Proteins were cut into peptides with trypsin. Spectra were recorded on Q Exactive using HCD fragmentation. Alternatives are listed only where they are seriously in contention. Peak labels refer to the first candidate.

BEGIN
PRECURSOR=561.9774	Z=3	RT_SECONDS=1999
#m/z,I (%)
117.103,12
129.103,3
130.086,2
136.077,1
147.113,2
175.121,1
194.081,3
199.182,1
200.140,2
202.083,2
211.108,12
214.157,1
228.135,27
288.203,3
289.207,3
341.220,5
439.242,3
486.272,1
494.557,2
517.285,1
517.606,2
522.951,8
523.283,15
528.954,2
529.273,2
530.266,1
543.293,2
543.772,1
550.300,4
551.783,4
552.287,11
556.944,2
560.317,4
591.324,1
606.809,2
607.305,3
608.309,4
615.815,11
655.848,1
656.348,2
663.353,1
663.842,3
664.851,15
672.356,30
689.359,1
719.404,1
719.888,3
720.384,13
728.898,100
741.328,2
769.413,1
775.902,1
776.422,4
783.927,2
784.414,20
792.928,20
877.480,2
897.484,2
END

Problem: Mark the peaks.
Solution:
147.113  y1 +K
560.317  y4 +QRE
689.359  y5 +E
551.783  y8++ +REQ
615.815  y9++ +Q
672.356  y10++ +I
728.898  y11++ +L
486.272  y11+++
792.928  y12++ +Q
528.954  y12+++
228.135  b2 +VQ
341.220  b3 +L
769.413  b12++
129.103  y1-H2O
130.086  y1-NH3
543.293  y4-NH3
606.809  y9-H2O++
607.305  y9-NH3++
663.353  y10-H2O++
663.842  y10-NH3++
719.888  y11-H2O++
720.384  y11-NH3++
783.927  y12-H2O++
784.414  y12-NH3++
211.108  b2-NH3
200.140  a2

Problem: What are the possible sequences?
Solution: {"VQLIQREQEQREK": 0.99}